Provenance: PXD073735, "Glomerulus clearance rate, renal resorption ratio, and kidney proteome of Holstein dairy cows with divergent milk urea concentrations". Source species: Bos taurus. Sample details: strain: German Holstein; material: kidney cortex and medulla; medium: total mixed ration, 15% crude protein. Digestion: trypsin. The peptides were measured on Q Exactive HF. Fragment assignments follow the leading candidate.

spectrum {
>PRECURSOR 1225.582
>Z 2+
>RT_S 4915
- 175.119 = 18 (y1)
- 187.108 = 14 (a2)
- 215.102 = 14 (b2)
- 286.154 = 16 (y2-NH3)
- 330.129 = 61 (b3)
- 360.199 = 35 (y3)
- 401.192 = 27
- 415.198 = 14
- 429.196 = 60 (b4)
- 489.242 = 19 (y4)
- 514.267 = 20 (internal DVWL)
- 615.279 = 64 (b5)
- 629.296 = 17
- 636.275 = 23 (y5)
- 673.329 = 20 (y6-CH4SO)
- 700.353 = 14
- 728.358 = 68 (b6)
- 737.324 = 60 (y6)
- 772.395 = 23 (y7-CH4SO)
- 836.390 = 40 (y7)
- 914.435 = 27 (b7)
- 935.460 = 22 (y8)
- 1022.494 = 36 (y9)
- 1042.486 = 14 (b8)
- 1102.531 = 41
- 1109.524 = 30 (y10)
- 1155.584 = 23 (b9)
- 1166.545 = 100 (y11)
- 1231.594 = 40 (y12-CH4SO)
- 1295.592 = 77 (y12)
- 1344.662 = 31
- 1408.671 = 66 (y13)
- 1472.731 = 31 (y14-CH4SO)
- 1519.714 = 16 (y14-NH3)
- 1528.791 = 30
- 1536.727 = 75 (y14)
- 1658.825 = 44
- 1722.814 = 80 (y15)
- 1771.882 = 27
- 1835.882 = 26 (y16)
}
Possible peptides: {"DVDVWLWQLEGSSVVTM(+15.99)EGQR": "99%"}
Modified residues: oxidation on M17 | Species: Bos taurus | Precursor neutral mass: 2449.149 Da | Stretches of unproven order: D1-V2, G19-Q20